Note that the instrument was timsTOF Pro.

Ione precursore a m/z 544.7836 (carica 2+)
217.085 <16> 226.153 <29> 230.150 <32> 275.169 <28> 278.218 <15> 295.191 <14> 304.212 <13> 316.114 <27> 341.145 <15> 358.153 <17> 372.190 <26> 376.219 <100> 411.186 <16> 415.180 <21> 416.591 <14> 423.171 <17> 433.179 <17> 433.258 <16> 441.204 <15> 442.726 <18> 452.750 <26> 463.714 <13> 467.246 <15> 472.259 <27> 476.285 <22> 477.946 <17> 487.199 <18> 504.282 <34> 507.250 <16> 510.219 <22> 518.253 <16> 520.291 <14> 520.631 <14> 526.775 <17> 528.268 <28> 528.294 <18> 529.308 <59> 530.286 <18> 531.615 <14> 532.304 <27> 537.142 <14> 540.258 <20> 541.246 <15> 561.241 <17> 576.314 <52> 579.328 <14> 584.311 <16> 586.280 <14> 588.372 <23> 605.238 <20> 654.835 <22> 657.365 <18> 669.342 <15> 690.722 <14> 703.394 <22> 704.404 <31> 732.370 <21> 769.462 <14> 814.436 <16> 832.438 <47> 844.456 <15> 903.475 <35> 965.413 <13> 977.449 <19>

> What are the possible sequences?
1) NAAEDLVTKQ: 99%

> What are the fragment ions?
{"275.169": "y2", "376.219": "y3", "588.372": "y5", "703.394": "y6", "814.436": "y7-H2O", "832.438": "y7", "903.475": "y8"}

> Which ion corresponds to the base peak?
The peak at m/z 376.219 comes from y3, that is, the last 3 residues (TKQ), charge 1+.

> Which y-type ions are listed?
y2, y3, y5, y6, y7 and y8.

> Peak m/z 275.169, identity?
m/z 275.169, ion y2, the last 2 residues (KQ), charge 1+.

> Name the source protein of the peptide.
Myosin-9 isoform X1 (LOC101513296, A0A3Q7YFX4, Cicer arietinum), residues 1071 to 1080.